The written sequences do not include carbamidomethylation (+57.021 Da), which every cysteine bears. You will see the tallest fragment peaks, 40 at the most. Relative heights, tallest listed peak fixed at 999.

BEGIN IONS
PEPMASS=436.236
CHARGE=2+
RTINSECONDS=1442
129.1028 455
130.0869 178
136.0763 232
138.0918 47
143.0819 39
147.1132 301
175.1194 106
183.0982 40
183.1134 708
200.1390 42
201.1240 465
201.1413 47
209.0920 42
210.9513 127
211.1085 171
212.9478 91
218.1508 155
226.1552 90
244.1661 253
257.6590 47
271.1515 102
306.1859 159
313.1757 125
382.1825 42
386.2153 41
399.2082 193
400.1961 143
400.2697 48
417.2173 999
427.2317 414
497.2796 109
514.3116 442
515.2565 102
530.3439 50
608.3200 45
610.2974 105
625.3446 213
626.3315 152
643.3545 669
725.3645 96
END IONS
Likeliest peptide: EVENRPK [0.99]
Mods: none | Elemental formula: C36H62N12O13 | Bonds covered: 5 of 6 | Measured neutral mass: 870.457 Da | Stretches of unproven order: E1-V2
Assigned peaks:
129.10: y1-H2O
130.09: y1-NH3
147.11: y1
201.12: a2
211.11: b2-H2O
226.16: y2-H2O
244.17: y2
257.66: y4^2
271.15: int NR
313.18: y5-H2O^2
382.18: int ENR-H2O
400.20: int ENR
400.27: y3
427.23: parent-H2O^2
497.28: y4-NH3
514.31: y4
610.30: b5-H2O
625.34: y5-H2O
626.33: y5-NH3
643.35: y5
725.36: b6

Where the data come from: The sample is from Homo sapiens. The method of fragmentation was HCD.